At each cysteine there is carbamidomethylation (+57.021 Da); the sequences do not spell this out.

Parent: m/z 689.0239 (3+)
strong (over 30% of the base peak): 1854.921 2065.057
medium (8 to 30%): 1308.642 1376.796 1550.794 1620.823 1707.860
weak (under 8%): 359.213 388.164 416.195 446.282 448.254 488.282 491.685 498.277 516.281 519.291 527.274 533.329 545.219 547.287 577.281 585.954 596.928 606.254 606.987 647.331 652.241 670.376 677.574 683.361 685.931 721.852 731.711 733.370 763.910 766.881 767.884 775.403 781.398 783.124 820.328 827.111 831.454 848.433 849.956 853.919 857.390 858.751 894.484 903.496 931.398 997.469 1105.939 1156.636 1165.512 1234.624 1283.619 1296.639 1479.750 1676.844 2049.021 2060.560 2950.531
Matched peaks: 647.33 y5; 831.45 y7 +IA; 1308.64 y11; 775.40 y14++ +AGL; 1620.82 y15 +A; 1707.86 y16 +S; 1854.92 y17 +F; 516.28 b5; 1234.62 b12; 766.88 y14-NH3++; 498.28 b5-H2O; 683.36 precursor-NH3+++; 2065.06 precursor
Peptide: PIFSAAGLPHNEIAAQICR
Probability: 0.75
Observed mass: 2064.050 Da

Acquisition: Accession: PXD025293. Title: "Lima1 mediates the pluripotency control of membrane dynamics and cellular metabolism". The sample under study is from Mus musculus. Conditions of this sample: treatment: proximity-dependent biotinylation of Lima1 interactors; extract: anti-biotin antibody enrichment of biotinylated peptides. The peptides come from proteins digested with trypsin. The peptides were measured on timsTOF Pro. These are deconvoluted peaks, so an ion of higher charge, the precursor included, can appear at its 1+ m/z.